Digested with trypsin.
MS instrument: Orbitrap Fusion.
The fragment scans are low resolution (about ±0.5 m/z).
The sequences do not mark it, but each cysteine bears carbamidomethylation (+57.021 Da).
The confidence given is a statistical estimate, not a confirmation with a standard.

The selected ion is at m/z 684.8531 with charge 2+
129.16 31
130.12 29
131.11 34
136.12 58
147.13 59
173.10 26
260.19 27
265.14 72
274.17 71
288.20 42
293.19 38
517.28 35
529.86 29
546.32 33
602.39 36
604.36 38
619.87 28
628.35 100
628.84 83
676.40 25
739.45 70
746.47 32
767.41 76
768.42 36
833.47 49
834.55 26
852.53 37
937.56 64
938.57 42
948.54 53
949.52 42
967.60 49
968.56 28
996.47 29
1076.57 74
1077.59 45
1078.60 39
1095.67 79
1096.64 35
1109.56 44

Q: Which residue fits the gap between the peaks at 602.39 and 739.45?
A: Gap 137.06: histidine (H), residue mass 137.06.

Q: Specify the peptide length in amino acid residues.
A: It contains 11 residues.

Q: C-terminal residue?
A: Residue: lysine (K).

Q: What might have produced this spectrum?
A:
1. ICQDIHDNLLK (prob. 0.99)

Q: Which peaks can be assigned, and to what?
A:
129.16: y1-H2O
147.13: y1
260.19: y2
274.17: b2
517.28: b4
602.39: y5
628.35: y10++
739.45: y6
767.41: b6
768.42: b6 iso1
852.53: y7
967.60: y8
968.56: y8 iso1
996.47: b8
1095.67: y9
1096.64: y9 iso1
1109.56: b9